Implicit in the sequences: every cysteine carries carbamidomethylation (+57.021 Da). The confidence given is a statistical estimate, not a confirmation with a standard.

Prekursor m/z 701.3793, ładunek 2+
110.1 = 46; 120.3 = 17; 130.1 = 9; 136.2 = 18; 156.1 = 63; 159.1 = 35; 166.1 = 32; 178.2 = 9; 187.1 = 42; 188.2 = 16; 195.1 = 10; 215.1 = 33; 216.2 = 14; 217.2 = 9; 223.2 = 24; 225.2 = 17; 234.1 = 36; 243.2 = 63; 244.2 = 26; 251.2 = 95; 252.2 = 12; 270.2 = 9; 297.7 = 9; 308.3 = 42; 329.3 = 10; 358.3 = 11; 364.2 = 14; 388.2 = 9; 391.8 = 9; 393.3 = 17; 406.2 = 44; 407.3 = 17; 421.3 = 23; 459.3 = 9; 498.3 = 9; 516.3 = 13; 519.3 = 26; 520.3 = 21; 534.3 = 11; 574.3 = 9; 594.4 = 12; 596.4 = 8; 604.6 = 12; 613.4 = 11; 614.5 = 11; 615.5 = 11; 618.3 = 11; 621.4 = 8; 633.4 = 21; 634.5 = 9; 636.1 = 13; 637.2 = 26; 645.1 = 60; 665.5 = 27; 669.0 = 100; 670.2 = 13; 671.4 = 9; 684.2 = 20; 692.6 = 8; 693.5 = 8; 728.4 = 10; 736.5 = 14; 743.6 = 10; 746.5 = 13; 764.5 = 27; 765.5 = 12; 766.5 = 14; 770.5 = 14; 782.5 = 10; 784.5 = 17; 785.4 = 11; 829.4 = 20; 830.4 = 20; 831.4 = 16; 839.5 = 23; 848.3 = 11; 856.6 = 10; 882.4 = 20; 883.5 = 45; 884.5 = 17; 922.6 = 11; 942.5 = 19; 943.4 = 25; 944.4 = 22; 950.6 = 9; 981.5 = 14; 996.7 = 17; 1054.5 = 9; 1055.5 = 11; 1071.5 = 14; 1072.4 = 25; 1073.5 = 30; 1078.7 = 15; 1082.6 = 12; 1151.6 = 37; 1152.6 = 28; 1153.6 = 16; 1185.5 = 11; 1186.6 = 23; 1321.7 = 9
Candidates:
- LHGLVTYVIYSH | 99%
Modified residues: none
Precursor error: -0.8 ppm
Bond coverage: 11 of 11
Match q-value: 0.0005
From protein: Glycine N-acyltransferase (GLYAT, Q6IB77)
Protein's organism: Homo sapiens
Precursor neutral mass: 1400.744 Da
Cleavage: one end was not made by the enzyme
Order not shown by the fragments: none
Marked peaks: imm. H (110.1), imm. Y (136.2), y1+ (156.1), a2+ (223.2), y2+ (243.2), b2+ (251.2), b3+ (308.3), y3-H2O+ (388.2), y3+ (406.2), b4+ (421.3), y4+ (519.3), y5+ (618.3), b6+ (621.4), y11++ (645.1), parent-H2O++ (692.6), b7-H2O+ (766.5), b7+ (784.5), y7+ (882.4), b8+ (883.5), b8+ 13C (884.5), y8+ (981.5), b9+ (996.7), y10+ (1151.6), y10+ 13C (1152.6)

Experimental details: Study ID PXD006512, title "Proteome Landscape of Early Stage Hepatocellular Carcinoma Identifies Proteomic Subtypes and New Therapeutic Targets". In terms of species, the sample is from Homo sapiens. Digestion of the proteins employed trypsin. Acquisition details: instrument Orbitrap Fusion, fragmentation HCD. Fragment m/z values are accurate only to about 0.5.